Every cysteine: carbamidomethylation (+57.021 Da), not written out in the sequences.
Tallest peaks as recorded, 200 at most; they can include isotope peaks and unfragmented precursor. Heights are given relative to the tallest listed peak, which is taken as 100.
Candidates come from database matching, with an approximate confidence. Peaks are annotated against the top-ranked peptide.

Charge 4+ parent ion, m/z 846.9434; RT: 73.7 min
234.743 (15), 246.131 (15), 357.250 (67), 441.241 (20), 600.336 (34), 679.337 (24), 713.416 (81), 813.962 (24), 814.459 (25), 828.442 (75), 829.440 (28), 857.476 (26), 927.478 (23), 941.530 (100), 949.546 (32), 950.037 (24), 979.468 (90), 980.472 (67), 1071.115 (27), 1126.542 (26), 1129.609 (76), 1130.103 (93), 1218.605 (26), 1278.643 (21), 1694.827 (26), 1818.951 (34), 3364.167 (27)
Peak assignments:
357.250	y(3)
600.336	y(6)
713.416	y(7)
828.442	y(8)
941.530	y(9)
1129.609	y(21)++
979.468	b(8)
1126.542	b(9)
1278.643	b(22)++
829.440	y(8) isotope
980.472	b(8) isotope
1130.103	y(21)++ isotope
Hits:
- LHNLNSNWFPAGSKPFIYQEVIDLGGEPIK picked at isotope +1 (confidence 0.60)
- anything else (confidence 0.40)

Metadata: Organism of origin: Homo sapiens. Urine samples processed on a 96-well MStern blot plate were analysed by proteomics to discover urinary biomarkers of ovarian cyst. The sample: material: urine; method: MStern blot, Q Exactive, 75 min gradient, DDA. Digestion was done with trypsin. Fragmented using HCD.